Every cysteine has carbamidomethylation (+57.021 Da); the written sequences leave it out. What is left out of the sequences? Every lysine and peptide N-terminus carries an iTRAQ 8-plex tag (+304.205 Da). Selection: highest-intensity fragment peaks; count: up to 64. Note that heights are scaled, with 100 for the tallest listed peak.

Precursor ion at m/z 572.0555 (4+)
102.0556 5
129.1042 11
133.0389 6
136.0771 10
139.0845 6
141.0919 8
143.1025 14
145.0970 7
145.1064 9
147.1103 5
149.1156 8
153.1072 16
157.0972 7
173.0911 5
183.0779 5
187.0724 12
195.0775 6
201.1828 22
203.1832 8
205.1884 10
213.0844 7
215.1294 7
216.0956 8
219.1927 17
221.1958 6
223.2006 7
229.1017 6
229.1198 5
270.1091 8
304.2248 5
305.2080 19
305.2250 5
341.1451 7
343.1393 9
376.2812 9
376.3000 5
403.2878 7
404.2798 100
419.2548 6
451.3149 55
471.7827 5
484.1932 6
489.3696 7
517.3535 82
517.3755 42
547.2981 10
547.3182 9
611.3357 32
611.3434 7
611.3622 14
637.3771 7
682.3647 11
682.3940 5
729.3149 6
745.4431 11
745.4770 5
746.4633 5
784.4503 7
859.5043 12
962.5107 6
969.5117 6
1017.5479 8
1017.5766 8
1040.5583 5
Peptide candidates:
1. VLPMNTGVEAGETACK (0.90)
Modified residues: only the fixed ones; Chemical formula: C83[13C]14H165N25[15N]2O31S2; Calculated monoisotopic mass: 2284.2017 Da; Precursor error: -3.8 ppm; Intensity explained: 27%; Backbone bonds with an ion: 7 of 15; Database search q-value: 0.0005; Taxon: Felis catus; Order not shown by the fragments: L2-N5, T6-G7, V8-A10, G11-T13
Peak identities: 102.0556 (E immonium) | 376.2812 (a1) | 404.2798 (b1) | 451.3149 (y1) | 489.3696 (a2) | 611.3434 (y2) | 682.3940 (y3) | 859.5043 (b5) | 969.5117 (y6) | 1017.5766 (b7)

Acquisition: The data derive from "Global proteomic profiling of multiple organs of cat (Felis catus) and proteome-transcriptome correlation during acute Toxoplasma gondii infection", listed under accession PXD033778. Organism: Felis catus. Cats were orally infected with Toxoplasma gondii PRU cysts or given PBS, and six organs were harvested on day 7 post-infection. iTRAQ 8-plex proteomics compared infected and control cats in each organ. Experimental condition: time: 7 days post-infection. Digestion enzyme: trypsin. Which instrument? TripleTOF 5600.